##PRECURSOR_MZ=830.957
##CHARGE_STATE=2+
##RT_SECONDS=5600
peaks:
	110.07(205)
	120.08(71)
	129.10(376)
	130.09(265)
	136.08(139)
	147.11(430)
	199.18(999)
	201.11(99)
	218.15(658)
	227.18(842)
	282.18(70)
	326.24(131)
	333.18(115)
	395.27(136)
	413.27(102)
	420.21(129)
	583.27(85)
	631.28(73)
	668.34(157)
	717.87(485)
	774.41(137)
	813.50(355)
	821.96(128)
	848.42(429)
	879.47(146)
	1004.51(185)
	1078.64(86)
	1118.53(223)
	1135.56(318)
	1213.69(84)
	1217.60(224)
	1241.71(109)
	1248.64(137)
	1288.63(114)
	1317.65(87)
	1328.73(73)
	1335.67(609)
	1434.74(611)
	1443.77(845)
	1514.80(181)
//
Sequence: LIVSLMRPPAYSDAK (very high, 99%)
PTMs: none
Theoretical neutral mass: 1659.9018 Da
Bonds covered: 12 of 14
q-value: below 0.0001
Precursor neutral mass: 1659.899 Da
Order not shown by the fragments: P8-A10
Fragment assignments:
147.11 y1 +K
218.15 y2 +A
333.18 y3 +D
420.21 y4 +S
583.27 y5 +Y
848.42 y8 +PPA
1004.51 y9 +R
1135.56 y10 +M
1248.64 y11 +L
1335.67 y12 +S
668.34 y12^2+
1434.74 y13 +V
717.87 y13^2+
774.41 y14^2+ +I
227.18 b2 +LI
326.24 b3 +V
413.27 b4 +S
813.50 b7 +LMR
1078.64 b10 +PPA
1241.71 b11 +Y
1328.73 b12 +S
1443.77 b13 +D
1514.80 b14 +A
129.10 y1-H2O
130.09 y1-NH3
1118.53 y10-NH3
1317.65 y12-H2O
395.27 b4-H2O
199.18 a2
821.96 precursor-H2O^2+
631.28 internal PPAYSD
136.08 imm(Y)

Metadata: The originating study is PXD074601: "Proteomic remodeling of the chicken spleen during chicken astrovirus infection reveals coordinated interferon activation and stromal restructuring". This one is from Gallus gallus. Proteolysis was carried out with trypsin. Mass spectrometer used: Q Exactive.